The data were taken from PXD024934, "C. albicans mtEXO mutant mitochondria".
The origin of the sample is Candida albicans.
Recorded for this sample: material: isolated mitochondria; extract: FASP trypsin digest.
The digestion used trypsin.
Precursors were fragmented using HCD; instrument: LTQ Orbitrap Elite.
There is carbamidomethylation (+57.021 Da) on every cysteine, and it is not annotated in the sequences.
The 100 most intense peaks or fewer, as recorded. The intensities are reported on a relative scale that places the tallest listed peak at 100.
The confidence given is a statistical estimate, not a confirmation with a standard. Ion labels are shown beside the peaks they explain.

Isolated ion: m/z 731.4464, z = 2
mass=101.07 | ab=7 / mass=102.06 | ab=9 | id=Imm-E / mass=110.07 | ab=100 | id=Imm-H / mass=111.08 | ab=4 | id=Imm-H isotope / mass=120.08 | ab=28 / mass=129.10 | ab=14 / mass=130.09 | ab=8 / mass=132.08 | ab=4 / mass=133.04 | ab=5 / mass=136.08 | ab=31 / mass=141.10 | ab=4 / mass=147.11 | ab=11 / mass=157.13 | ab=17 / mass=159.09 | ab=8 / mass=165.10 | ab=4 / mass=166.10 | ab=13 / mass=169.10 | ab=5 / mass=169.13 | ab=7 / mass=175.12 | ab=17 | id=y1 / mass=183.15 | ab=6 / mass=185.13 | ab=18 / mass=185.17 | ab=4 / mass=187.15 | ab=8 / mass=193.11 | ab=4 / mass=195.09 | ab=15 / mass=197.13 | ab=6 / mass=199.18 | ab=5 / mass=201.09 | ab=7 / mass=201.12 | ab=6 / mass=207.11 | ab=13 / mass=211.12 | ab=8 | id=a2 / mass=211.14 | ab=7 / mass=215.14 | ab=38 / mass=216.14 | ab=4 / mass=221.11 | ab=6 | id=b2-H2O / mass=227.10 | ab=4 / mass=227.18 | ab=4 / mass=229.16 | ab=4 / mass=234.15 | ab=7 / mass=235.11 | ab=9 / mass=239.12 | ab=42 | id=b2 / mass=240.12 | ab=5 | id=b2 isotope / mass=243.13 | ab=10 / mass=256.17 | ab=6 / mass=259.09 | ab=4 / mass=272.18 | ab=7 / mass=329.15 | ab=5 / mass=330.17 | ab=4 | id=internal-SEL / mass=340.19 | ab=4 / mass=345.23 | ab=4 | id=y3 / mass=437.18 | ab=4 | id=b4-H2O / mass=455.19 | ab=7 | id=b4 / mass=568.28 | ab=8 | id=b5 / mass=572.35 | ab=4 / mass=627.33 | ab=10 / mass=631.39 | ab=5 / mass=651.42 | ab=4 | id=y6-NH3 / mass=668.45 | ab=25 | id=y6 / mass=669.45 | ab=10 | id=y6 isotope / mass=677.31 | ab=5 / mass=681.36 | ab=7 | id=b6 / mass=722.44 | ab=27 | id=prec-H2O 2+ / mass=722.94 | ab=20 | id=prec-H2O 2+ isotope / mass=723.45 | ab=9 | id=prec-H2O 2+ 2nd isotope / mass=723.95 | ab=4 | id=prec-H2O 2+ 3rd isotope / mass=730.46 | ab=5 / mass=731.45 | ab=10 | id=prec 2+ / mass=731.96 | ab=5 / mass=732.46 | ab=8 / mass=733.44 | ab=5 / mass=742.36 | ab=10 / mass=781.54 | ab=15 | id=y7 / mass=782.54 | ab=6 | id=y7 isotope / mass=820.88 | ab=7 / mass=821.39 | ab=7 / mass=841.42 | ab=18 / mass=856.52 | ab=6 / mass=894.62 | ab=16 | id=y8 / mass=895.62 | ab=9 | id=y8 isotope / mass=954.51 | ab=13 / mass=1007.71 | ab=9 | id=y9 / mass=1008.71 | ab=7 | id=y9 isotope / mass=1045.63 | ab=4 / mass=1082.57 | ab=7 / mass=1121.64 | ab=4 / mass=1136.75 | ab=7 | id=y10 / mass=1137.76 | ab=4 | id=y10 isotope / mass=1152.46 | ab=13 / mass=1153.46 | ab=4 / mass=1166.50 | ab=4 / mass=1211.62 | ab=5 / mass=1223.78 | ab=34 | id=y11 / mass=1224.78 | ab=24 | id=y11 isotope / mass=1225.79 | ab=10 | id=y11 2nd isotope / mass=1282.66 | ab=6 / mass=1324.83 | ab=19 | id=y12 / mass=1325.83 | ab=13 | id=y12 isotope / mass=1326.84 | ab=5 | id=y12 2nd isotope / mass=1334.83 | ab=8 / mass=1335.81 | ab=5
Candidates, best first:
* HTSELLLPIIGIR	0.99
Modifications: none
Formula: C67H116N18O18
Error: +4.6 ppm
Share of listed intensity explained: 49%
From protein: Nuclear pore protein (CAALFM_C201220WA, A0A1D8PGB0)
Residues: 827-839
Neutral mass: 1460.878 Da